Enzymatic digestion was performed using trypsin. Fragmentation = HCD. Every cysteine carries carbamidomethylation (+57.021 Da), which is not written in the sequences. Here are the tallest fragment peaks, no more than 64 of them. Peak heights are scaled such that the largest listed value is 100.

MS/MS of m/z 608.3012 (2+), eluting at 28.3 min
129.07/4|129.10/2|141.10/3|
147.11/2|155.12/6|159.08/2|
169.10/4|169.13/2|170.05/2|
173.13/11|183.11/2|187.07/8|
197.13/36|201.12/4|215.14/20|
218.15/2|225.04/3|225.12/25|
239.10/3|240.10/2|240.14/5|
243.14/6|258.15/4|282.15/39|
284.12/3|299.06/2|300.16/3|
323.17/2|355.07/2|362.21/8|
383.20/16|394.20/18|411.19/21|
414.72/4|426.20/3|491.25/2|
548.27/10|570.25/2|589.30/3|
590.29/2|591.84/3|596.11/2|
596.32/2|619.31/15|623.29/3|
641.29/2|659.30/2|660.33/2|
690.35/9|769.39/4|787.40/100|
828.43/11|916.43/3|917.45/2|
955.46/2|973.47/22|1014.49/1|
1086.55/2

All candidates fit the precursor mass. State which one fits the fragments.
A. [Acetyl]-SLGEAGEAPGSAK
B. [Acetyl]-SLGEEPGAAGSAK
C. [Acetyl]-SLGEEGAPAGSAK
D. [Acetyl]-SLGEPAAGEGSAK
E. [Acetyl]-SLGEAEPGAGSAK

D = [Acetyl]-SLGEPAAGEGSAK. Ion types: b and y; matched: 10 for A, 10 for B, 10 for C, 13 for D and 10 for E.

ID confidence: confident
Peak labels:
787.40: y(9)
282.15: b(3)-18
225.12: b(2)-18
973.47: y(11)
411.19: b(4)-18
215.14: a(2)
394.20: y(9)^2+
619.31: y(7)
548.27: y(6)
690.35: y(8)
187.07: GE internal
362.21: y(4)
243.14: b(2)
240.14: PAA internal
769.39: y(9)-18
169.10: PA internal
201.12: y(2)-17
129.07: AG internal
426.20: PAAGE internal
300.16: b(3)
141.10: PA-28 internal
284.12: GEP internal
1086.55: y(12)
491.25: y(5)
129.10: y(1)-18
218.15: y(2)
955.46: y(11)-18
147.11: y(1)
159.08: SA internal